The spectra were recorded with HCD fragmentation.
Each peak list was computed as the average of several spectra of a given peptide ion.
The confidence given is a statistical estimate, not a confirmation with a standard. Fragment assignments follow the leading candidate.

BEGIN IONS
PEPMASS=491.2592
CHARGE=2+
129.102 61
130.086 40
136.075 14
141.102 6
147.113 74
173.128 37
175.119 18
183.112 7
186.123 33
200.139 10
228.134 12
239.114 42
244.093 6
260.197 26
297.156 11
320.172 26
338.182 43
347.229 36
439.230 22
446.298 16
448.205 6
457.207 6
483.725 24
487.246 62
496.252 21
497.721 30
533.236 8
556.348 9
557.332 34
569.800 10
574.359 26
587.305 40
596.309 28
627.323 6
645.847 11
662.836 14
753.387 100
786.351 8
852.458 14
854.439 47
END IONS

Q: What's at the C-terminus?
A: R (arginine).

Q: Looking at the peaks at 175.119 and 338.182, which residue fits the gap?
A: Observed 163.063, residue mass 163.063, matched to tyrosine (Y).

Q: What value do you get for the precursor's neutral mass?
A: Multiplying (m/z − 1.00728) by 2 gives a neutral mass of 980.504 Da.

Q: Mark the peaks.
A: y2 338.182; y2-18 320.172; y3 439.230; y4 496.252; y1 175.119; Imm-Y 136.075

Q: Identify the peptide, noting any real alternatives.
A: EVRTGTYR
Confidence in the match: 0.99

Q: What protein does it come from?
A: Tubulin alpha-1A chain (TUBA1A, Q71U36), residues 77 to 84; the same sequence is also encoded elsewhere (other genes: 5).

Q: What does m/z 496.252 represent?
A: Peak at m/z 496.252, assigned y4: the last 4 residues (GTYR), charge 1+.

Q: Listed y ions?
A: y1, y2, y3 and y4.